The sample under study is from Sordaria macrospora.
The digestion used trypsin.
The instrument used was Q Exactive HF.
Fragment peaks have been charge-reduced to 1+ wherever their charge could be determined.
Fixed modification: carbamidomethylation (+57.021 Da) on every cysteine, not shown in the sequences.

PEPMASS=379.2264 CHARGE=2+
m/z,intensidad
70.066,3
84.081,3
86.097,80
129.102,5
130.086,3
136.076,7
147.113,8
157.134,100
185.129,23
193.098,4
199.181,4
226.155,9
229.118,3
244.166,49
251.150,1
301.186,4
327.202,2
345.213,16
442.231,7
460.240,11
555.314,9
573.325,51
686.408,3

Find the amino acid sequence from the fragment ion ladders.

Neutral mass 756.438 Da (precursor m/z 379.2264, 2+).

y ladder (C-terminus first), start = water + proton (19.018):
y1 147.113: +128.095 = K
y2 244.166: +97.053 = P
y3 345.213: +101.047 = T
y4 460.240: +115.027 = D
y5 573.325: +113.085 = L/I
y6 686.408: +113.083 = L/I
MH+ exceeds the last y ion by 71.04, corresponding to A

For the matched peptide, ALLDTPK, the calculated mass is 756.438 Da. The mass differences alone cannot distinguish L from I.

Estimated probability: 99%
Matched peaks: y1+ at 147.113, y2+ at 244.166, y3+ at 345.213, y4+ at 460.240, y5+ at 573.325, y6+ at 686.408, b2+ at 185.129, y1-H2O+ at 129.102, y1-NH3+ at 130.086, y2-H2O+ at 226.155, y3-H2O+ at 327.202, y4-H2O+ at 442.231, y5-H2O+ at 555.314, a2+ at 157.134, LD internal at 229.118, immonium P at 70.066, immonium K-NH3 at 84.081, immonium L/I at 86.097